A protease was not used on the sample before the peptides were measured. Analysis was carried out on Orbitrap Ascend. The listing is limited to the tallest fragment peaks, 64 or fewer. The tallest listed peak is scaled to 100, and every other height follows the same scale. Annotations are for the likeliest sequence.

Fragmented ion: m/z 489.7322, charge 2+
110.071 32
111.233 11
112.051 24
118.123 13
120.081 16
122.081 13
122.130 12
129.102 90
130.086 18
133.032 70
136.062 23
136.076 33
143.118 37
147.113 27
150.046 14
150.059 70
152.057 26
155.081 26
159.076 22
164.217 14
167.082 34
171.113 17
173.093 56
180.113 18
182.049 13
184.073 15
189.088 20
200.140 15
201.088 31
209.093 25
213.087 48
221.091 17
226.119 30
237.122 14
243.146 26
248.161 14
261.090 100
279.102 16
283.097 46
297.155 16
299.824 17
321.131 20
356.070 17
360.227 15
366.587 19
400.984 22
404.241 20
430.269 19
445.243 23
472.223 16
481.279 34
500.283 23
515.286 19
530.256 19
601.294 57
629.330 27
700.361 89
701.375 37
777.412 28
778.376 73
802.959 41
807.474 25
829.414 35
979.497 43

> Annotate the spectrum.
mz,ion
150.059,y1
279.102,y2
778.376,y7
201.088,b2
530.256,b5
601.294,b6
700.361,b7
829.414,b8
261.090,y2-H2O
173.093,a2

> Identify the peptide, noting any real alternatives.
AENKSAVEM (99%)

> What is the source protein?
Tafazzin (TAFAZZIN, Q16635), residues 224 to 232.

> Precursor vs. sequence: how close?
Calculated m/z: 489.7317; error: +1.1 ppm.

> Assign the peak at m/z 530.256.
Assignment for m/z 530.256: b5, i.e. the first 5 residues (AENKS), charge 1+.